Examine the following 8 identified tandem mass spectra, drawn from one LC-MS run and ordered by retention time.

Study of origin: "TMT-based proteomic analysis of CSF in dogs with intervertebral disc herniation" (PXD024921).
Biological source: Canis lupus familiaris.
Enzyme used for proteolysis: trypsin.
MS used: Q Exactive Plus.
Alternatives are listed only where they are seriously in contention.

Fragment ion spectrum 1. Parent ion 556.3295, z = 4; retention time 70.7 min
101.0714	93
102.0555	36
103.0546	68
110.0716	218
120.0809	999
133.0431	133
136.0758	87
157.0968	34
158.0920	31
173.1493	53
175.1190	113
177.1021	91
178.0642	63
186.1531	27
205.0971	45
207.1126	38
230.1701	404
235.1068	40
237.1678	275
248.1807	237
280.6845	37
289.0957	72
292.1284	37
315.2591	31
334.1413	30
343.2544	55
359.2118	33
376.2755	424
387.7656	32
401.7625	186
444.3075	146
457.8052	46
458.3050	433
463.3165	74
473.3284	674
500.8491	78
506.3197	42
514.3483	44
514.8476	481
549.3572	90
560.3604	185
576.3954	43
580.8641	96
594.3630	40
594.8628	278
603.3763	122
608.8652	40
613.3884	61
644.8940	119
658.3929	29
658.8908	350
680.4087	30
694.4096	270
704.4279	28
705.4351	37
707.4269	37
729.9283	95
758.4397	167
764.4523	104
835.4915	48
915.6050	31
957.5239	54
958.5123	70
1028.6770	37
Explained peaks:
120.0809: imm F
473.3284: y2
514.8476: b5++
458.3050: b4++
376.2755: y1
230.1701: whole tag
658.8908: b7++
594.8628: b6++
237.1678: y2++
694.4096: b8++
401.7625: b3++
560.3604: y3
758.4397: b10++
133.0431: imm C(cam)
764.4523: y5
729.9283: b9++
101.0714: imm Q
177.1021: internal GF-CO
289.0957: internal C[+57.0215]Q
835.4915: y6
205.0971: internal GF
235.1068: internal FS
207.1126: internal FS-CO
292.1284: internal GFS
707.4269: y4
280.6845: y3++
1028.6770: b5
915.6050: b4
Likeliest peptide: [+229.1629]-K[+229.1629]SQLIC[+57.0215]QAAGFSPK[+229.1629] (prob. 0.99)

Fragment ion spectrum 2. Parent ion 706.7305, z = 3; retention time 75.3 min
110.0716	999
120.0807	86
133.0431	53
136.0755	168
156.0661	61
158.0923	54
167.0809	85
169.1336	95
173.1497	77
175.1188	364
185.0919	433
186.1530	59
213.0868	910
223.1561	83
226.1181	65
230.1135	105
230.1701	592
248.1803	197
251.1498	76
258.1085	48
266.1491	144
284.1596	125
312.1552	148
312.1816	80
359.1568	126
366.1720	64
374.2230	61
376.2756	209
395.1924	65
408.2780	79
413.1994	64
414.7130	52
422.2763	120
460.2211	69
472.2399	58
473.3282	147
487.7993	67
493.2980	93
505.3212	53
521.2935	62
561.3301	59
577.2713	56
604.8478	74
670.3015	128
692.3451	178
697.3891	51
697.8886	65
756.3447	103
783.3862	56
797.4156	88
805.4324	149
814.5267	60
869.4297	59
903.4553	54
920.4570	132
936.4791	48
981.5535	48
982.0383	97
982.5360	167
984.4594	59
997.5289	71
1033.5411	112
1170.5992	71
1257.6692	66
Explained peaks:
230.1701: whole tag
175.1188: y1
136.0755: imm Y
422.2763: b3++
797.4156: y7
120.0807: imm F
604.8478: b6++
997.5289: y9
487.7993: b4++
561.3301: b5++
158.0923: y1-NH3
Likeliest peptide: [+229.1629]-K[+229.1629]QQMFSIGTTLSYR (prob. 0.90)

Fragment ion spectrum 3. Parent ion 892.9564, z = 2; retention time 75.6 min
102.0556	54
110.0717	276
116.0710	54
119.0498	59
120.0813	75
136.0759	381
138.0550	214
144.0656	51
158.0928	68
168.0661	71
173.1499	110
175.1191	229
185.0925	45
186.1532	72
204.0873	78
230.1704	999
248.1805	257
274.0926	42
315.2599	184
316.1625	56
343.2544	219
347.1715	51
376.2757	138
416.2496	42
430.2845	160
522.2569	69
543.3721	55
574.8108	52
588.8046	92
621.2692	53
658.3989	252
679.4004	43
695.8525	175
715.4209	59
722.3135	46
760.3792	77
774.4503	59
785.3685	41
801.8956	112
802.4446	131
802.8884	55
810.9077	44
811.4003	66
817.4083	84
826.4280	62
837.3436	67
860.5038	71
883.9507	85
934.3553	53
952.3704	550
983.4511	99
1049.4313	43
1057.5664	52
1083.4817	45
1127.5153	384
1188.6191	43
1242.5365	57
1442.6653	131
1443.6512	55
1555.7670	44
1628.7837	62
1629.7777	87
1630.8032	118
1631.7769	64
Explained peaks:
230.1704: whole tag
1127.5153: y11
136.0759: imm Y
658.3989: b4
175.1191: y1
343.2544: b1
315.2599: a1
430.2845: b2
802.4446: b6
1442.6653: y14
983.4511: y9
883.9507: p-H2O++
158.0928: y1-NH3
715.4209: b5
1242.5365: y12
316.1625: y3-NH3
543.3721: b3
1057.5664: b9
1188.6191: b10
785.3685: y7
Likeliest peptide: [+229.1629]-LSLDGSPTGMTYGTR (prob. 0.99)

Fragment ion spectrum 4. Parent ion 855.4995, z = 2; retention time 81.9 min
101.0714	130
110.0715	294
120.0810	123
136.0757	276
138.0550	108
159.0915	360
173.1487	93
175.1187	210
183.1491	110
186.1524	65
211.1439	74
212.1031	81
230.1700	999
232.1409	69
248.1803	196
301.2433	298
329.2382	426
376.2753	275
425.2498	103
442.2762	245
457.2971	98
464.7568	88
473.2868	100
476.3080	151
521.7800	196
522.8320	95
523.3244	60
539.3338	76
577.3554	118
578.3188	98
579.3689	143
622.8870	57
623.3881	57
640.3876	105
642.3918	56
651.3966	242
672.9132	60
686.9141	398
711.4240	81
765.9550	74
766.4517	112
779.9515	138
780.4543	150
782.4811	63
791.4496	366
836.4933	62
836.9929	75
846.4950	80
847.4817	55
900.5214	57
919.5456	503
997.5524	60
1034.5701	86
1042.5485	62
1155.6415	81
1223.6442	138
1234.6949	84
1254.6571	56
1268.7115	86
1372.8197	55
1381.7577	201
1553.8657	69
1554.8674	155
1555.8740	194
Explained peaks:
230.1700: whole tag
919.5456: y8
329.2382: b1
791.4496: b5
301.2433: a1
110.0715: imm H
442.2762: y4
175.1187: y1
1381.7577: y12
521.7800: b7++
476.3080: b2
120.0810: imm F
577.3554: b3
183.1491: internal LP-CO
425.2498: y4-NH3
578.3188: b8++
464.7568: b6++
1034.5701: y9
1268.7115: b9
1234.6949: y11
1155.6415: b8
846.4950: p-H2O++
211.1439: internal LP
232.1409: y2
782.4811: y7
1042.5485: b7
Likeliest peptide: [+229.1629]-VFTVDHNLLPIGR (prob. 0.99)

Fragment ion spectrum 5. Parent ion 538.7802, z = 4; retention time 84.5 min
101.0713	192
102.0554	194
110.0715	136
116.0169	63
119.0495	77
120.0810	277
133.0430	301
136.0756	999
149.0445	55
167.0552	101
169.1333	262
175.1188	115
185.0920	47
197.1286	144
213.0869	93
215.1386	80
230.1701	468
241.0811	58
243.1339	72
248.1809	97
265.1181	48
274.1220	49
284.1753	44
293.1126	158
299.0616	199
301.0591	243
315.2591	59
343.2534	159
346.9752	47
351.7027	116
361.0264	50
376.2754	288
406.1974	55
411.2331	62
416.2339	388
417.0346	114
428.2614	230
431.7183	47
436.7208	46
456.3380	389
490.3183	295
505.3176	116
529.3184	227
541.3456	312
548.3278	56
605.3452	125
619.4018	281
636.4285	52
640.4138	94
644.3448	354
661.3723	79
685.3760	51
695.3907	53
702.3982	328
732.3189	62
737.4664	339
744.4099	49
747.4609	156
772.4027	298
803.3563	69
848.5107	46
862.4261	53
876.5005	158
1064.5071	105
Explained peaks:
136.0756: imm Y
230.1701: whole tag
416.2339: b2
644.3448: b4
702.3982: y4
133.0430: imm C(cam)
772.4027: b5
490.3183: y2
376.2754: y1
529.3184: b3
102.0554: imm E
101.0713: imm Q
605.3452: y3
351.7027: y4++
1064.5071: b7
406.1974: internal YEL
862.4261: y5
685.3760: y4-NH3
744.4099: a5
431.7183: y5++
Likeliest peptide: [+229.1629]-ADLDQYELLC[+57.0215]PDNK[+229.1629] (prob. 0.99)

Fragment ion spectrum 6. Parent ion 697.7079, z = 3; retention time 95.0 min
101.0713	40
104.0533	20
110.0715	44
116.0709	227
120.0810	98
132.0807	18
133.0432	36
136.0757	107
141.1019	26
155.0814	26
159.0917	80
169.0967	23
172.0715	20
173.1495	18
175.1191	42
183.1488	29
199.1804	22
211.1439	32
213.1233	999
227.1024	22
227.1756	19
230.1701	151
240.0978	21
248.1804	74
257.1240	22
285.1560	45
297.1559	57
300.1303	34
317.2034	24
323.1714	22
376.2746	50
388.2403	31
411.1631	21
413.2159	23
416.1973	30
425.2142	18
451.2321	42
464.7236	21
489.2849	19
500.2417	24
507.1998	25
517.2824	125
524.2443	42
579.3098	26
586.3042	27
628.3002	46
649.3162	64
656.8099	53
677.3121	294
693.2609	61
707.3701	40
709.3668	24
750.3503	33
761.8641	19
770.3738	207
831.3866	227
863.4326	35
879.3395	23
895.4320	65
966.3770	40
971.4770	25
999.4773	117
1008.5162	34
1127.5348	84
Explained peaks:
213.1233: y2
677.3121: b4
116.0709: y1
831.3866: b6
230.1701: whole tag
517.2824: b3
999.4773: b8
1127.5348: b9
649.3162: a4
297.1559: internal PAQ
285.1560: internal GNL
451.2321: internal PGPAQ
101.0713: imm Q
133.0432: imm C(cam)
300.1303: internal QGN
211.1439: internal LP
388.2403: b2
183.1488: internal LP-CO
155.0814: internal PG
141.1019: internal PA-CO
971.4770: a8
317.2034: b1
413.2159: internal QGNL
169.0967: internal PA
199.1804: internal LL-CO
323.1714: internal PGPA
257.1240: internal QQ
172.0715: internal GN
489.2849: a3
227.1756: internal LL
425.2142: internal PAQQ
Likeliest peptide: [+229.1629]-SAEC[+57.0215]PGPAQQGNLLILPP (prob. 0.99)

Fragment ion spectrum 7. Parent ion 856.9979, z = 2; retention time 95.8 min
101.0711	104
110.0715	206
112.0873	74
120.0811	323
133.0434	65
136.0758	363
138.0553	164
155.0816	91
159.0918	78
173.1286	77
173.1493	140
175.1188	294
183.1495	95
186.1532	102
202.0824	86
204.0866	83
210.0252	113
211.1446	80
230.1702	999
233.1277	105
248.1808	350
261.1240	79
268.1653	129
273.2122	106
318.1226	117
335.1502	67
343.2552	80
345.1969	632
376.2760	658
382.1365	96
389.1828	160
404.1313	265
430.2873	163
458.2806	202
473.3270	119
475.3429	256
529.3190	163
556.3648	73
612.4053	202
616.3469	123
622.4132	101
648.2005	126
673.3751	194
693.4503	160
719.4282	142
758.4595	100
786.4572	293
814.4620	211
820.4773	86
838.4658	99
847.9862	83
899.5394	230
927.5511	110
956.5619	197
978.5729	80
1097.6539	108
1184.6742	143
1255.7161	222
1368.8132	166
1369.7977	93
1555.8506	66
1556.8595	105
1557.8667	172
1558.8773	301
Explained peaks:
230.1702: whole tag
345.1969: b1
175.1188: y1
786.4572: b6
899.5394: b7
1255.7161: y12
814.4620: y7
458.2806: b2
956.5619: b8
673.3751: b5
1368.8132: y13
529.3190: b3
430.2873: a2
1184.6742: y11
268.1653: internal IGP
616.3469: b4
318.1226: y2-NH3
927.5511: y8
1097.6539: y10
758.4595: a6
847.9862: p-H2O++
112.0873: imm R-NH3
335.1502: y2
133.0434: imm C(cam)
Likeliest peptide: [+229.1629]-DIASGLIGPLIVC[+57.0215]R (prob. 0.99)

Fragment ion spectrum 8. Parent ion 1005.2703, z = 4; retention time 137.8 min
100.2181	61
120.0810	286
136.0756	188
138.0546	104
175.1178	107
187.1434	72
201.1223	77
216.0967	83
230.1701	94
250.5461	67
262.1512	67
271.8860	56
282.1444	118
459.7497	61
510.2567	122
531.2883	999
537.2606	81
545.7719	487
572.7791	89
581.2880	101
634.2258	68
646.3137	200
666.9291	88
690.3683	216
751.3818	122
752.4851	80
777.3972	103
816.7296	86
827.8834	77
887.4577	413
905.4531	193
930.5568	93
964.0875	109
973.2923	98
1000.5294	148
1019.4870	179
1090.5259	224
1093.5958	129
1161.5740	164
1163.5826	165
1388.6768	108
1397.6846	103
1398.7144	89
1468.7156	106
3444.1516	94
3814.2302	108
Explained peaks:
531.2883: y5
887.4577: y9
120.0810: imm F
1090.5259: b8
690.3683: b4
646.3137: y6
905.4531: b6
136.0756: imm Y
1019.4870: b7
1163.5826: y11
1161.5740: b9
1000.5294: y10
1388.6768: b12-H2O
175.1178: y1
1468.7156: y14
777.3972: b5
1397.6846: y13
230.1701: whole tag
216.0967: internal SQ
201.1223: internal LS
262.1512: y2
Likeliest peptide: [+229.1629]-MLSESQNAASGTILSPTTLFGTLASFYLGALDPTASR (prob. 0.90)